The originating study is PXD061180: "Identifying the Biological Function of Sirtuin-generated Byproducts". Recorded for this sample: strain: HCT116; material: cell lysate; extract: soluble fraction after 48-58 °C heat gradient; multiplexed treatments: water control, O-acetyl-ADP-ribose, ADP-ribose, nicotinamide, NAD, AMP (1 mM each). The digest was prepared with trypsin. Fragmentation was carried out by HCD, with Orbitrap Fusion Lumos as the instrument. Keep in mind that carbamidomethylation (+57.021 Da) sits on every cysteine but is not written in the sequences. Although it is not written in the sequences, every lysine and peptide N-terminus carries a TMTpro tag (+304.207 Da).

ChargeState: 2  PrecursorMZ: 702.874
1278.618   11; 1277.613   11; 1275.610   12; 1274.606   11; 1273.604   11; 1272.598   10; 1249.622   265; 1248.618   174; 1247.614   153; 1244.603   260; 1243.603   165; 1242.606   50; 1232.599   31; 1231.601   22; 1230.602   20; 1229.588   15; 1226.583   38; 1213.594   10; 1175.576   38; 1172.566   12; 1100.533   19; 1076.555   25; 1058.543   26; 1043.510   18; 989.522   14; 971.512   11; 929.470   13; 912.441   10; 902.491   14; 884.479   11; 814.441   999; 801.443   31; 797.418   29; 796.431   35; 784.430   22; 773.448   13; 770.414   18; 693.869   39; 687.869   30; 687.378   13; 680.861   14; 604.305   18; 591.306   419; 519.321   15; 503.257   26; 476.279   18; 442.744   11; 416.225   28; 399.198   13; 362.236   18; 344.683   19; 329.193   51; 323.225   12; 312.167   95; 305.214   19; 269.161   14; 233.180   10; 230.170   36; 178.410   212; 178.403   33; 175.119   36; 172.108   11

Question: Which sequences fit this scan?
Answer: GNDPLTSSPGR (confidence 99%)

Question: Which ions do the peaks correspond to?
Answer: 175.119 -> y1 | 305.214 -> whole tag | 312.167 -> y3-NH3 | 329.193 -> y3 | 362.236 -> b1 | 399.198 -> y4-NH3 | 416.225 -> y4 | 476.279 -> b2 | 503.257 -> y5 | 591.306 -> b3 | 604.305 -> y6 | 693.869 -> precursor-H2O++ | 773.448 -> a5 | 796.431 -> y8-H2O | 797.418 -> y8-NH3 | 801.443 -> b5 | 814.441 -> y8 | 884.479 -> b6-H2O | 902.491 -> b6 | 912.441 -> y9-NH3 | 929.470 -> y9 | 971.512 -> b7-H2O | 989.522 -> b7 | 1043.510 -> y10 | 1058.543 -> b8-H2O | 1076.555 -> b8 | 1213.594 -> b10-NH3

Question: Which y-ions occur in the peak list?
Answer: y1, y3, y4, y5, y6, y8, y9 and y10.

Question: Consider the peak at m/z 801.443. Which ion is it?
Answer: m/z 801.443 is b5: the first 5 residues (GNDPL), charge 1+.

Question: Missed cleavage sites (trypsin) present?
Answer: None were missed.

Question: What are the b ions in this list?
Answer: b1, b2, b3, b5, b6, b7 and b8.